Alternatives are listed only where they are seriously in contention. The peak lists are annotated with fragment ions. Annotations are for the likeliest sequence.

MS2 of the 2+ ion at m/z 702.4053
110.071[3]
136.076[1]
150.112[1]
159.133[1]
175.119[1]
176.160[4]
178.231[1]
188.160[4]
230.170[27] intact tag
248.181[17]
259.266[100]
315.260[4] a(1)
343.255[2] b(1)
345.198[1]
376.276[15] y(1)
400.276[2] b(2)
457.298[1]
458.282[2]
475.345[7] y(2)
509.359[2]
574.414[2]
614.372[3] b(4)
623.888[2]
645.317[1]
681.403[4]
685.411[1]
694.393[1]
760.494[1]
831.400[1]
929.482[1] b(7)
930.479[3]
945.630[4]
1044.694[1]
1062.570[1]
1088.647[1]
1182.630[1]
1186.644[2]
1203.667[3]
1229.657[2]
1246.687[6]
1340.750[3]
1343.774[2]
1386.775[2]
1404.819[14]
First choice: (tmt)-LGVDEADVK(tmt) [very likely, 90%]
Formula: C56[13C]8H108N12[15N]2O20
Monoisotopic mass: 1402.8073 Da
Precursor mass error: -8.0 ppm
Share of listed intensity explained: 23%
Bonds covered: 5 of 8
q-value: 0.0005
Protein match: Acyl carrier protein (acpA, P80643)
Order taken from the database: V3-D4, E5-D7

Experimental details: The sample was sourced from Bacillus subtilis PY79. The sample: strain: PY79; material: mature spores; extract: high pH reversed-phase peptide fraction; fraction: 5. Digestion of the proteins employed trypsin. Spectra were acquired on Orbitrap Fusion.